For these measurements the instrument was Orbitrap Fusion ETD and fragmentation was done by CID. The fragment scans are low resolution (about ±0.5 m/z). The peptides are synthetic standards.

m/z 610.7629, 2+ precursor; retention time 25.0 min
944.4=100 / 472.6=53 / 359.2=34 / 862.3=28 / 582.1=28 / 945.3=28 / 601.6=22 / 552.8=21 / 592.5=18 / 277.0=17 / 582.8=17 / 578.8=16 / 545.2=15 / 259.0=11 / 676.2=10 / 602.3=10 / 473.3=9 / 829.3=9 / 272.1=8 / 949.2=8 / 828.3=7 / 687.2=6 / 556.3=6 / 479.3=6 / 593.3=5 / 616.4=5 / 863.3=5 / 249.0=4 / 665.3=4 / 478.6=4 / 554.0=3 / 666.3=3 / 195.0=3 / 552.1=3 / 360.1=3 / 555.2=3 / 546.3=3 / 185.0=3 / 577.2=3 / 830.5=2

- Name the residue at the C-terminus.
  Arginine (R).

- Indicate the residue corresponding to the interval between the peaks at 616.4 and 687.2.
  The gap is 70.8, which matches alanine (A), residue mass 71.0.

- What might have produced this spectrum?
  M(+15.99)EPC(+57.02)AAWSPR
How sure: 0.99

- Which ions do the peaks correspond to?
  272.1  y2
359.2  y3
545.2  y4
616.4  y5
687.2  y6
944.4  y8
472.6  y8²⁺
277.0  b2
676.2  b6
862.3  b7
949.2  b8
829.3  y7-H2O
259.0  b2-H2O
249.0  a2
577.2  a5
601.6  precursor-H2O²⁺
360.1  y3 13C
546.3  y4 13C
830.5  y7-H2O 13C
863.3  b7 13C
945.3  y8 13C

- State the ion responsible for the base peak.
  The peak at m/z 944.4 is assigned to y8, which represents the last 8 residues (PCAAWSPR), charge 1+.

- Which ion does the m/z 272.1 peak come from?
  m/z 272.1 is y2: the last 2 residues (PR), charge 1+.

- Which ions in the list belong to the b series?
  b2, b6, b7 and b8.

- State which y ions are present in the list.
  y2, y3, y4, y5, y6 and y8.